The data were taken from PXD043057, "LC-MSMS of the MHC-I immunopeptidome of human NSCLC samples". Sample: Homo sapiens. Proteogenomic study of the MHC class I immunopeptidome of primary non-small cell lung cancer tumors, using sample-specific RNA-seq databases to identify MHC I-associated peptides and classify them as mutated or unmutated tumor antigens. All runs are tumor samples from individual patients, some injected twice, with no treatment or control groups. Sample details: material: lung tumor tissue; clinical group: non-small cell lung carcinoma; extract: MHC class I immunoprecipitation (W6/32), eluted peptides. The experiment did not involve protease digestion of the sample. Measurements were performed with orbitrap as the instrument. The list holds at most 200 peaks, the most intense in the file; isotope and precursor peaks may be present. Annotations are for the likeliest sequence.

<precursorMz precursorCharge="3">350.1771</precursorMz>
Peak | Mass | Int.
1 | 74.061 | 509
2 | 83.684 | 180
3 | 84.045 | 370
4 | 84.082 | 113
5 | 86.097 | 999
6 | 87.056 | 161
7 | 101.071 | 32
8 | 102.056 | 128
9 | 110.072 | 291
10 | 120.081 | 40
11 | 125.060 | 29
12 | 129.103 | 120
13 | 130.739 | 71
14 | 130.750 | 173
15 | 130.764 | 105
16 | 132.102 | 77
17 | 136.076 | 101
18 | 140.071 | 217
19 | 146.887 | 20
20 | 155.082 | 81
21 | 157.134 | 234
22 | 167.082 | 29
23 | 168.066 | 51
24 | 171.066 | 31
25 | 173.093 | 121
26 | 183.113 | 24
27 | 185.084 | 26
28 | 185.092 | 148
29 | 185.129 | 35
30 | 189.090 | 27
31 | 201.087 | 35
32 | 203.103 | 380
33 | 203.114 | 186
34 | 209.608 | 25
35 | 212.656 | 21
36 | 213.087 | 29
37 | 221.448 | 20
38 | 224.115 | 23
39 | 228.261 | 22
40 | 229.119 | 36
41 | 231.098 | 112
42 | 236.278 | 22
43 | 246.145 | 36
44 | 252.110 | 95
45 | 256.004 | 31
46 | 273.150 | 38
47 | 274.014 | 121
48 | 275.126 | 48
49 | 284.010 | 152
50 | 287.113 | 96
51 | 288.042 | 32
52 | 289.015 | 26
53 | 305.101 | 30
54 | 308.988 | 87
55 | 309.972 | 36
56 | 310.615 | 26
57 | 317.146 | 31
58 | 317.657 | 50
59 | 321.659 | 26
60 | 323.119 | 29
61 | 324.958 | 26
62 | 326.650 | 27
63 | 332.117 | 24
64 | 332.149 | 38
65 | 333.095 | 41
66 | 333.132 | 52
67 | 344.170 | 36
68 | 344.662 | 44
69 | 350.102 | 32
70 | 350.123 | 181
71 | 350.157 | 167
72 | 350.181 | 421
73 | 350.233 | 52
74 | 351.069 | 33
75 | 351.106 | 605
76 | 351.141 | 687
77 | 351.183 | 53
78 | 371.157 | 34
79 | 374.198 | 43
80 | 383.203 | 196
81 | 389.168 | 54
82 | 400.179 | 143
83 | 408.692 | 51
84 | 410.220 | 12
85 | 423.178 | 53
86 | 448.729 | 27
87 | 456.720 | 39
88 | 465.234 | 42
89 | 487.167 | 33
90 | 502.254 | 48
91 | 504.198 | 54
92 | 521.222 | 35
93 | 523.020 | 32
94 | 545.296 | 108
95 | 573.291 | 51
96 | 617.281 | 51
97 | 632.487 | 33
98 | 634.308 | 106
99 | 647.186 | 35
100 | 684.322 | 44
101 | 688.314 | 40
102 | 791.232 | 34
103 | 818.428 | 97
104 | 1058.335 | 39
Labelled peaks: 74.061 a1; 84.045 immonium E-H2O; 86.097 immonium L/I; 87.056 immonium N; 102.056 immonium E; 110.072 immonium H; 132.102 y1; 203.103 a2; 213.087 b2-H2O; 229.119 y2-NH3; 231.098 b2; 246.145 y2; 317.657 y5++; 344.170 precursor-H2O+++; 374.198 y6++; 383.203 y3; 389.168 NHH internal; 465.234 y8-H2O++; 502.254 y4-H2O; 617.281 y5-NH3; 634.308 y5; 818.428 y7
Candidate: TEALNHHNL
Match confidence: very high, 99%
Mass error: -0.3 ppm | Share of listed intensity explained: 37% | Bonds covered: 6 of 8 | Observed mass: 1047.509 Da | Residues whose order the peaks leave open: T1-E2, N5-H6